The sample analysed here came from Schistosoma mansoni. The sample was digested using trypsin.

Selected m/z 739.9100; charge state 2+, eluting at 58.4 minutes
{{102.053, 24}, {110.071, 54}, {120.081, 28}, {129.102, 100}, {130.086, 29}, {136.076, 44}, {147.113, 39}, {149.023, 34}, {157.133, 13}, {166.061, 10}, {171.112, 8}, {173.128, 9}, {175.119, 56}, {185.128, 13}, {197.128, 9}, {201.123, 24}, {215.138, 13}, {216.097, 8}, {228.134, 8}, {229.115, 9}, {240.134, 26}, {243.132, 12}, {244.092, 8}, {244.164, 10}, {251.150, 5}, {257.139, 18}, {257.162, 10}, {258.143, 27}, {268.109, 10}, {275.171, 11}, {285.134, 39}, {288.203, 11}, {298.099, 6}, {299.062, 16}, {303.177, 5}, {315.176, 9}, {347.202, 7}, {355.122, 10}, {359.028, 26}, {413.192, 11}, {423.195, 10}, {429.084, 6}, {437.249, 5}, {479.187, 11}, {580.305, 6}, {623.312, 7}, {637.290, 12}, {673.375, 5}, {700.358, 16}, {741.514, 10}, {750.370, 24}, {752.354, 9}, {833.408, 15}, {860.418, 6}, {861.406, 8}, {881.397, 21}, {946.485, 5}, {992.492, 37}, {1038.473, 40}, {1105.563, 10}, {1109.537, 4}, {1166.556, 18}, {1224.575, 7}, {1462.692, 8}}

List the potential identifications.
FHQSHIIELVQK (firm)

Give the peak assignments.
129.102 y(1)-18
110.071 immonium H
147.113 y(1)
285.134 b(2)
992.492 b(8)
130.086 y(1)-17
120.081 immonium F
258.143 y(2)-17
750.370 b(6)
102.053 immonium E
257.139 a(2)
637.290 b(5)
275.171 y(2)
413.192 b(3)
257.162 y(2)-18
1105.563 b(9)
Likely co-fragmented peptide: QQDYIC[+57.0215]HVYVR [z=2] - y(1) 175.119, y(3) 437.249, y(5) 673.375, y(6) 833.408, y(7) 946.485, y(9) 1224.575